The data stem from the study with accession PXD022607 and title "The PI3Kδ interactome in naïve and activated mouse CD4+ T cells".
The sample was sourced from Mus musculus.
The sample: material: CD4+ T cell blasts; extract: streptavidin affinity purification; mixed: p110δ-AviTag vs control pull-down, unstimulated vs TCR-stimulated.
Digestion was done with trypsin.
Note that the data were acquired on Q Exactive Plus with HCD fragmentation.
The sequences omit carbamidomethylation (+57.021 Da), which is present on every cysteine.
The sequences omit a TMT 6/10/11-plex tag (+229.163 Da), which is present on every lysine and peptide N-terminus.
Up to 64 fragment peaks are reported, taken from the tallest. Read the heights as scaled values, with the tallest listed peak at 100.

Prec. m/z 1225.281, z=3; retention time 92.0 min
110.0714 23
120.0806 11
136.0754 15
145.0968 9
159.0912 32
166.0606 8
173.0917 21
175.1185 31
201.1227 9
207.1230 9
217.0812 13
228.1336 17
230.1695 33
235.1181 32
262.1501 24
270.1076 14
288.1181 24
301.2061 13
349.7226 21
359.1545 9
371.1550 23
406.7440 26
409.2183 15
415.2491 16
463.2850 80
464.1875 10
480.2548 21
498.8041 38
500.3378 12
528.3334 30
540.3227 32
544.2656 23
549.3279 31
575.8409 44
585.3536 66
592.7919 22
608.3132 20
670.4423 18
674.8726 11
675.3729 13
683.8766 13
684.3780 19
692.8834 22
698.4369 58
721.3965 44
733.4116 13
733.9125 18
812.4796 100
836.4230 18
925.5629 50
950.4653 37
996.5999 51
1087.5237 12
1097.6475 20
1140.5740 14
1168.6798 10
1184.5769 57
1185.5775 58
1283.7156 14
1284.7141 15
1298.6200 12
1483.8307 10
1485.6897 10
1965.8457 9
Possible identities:
1) AGGLGINLATADTVIIYDSDWNPHNDIQAFSR: near certain
Modifications: only the fixed ones; Monoisotopic mass: 3672.8375 Da; Share of listed intensity explained: 72%; Cleavages seen: 23 of 31; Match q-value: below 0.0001
Fragment annotation:
| m/z | ion |
|---|---|
| 812.48 | b7 |
| 585.35 | b5 |
| 1185.58 | y10 13C |
| 698.44 | b6 |
| 1184.58 | y10 |
| 996.60 | b9 |
| 925.56 | b8 |
| 721.40 | y6 |
| 950.47 | y8 |
| 230.17 | whole tag |
| 159.09 | immonium W |
| 235.12 | PH internal |
| 175.12 | y1 |
| 528.33 | b4 |
| 288.12 | TAD internal |
| 262.15 | y2 |
| 544.27 | y9^2+ |
| 110.07 | immonium H |
| 592.79 | y10^2+ |
| 480.25 | y4 |
| 173.09 | AT internal |
| 608.31 | y5 |
| 1097.65 | b10 |
| 836.42 | y7 |
| 670.44 | a6 |
| 228.13 | IN internal |
| 415.25 | b3 |
| 136.08 | immonium Y |
| 409.22 | y3 |
| 1284.71 | b12 13C |
| 1283.72 | b12 |
| 270.11 | TAD-H2O internal |
| 217.08 | DT internal |
| 301.21 | b1 |
| 1087.52 | y9 |
| 1298.62 | y11 |
| 500.34 | a4 |
| 120.08 | immonium F |
| 464.19 | PHND internal |
| 1483.83 | b14 |
| 1168.68 | b11 |
| 359.15 | ATAD internal |
| 207.12 | PH-CO internal |
| 145.10 | AT-CO internal |
| 201.12 | TV internal |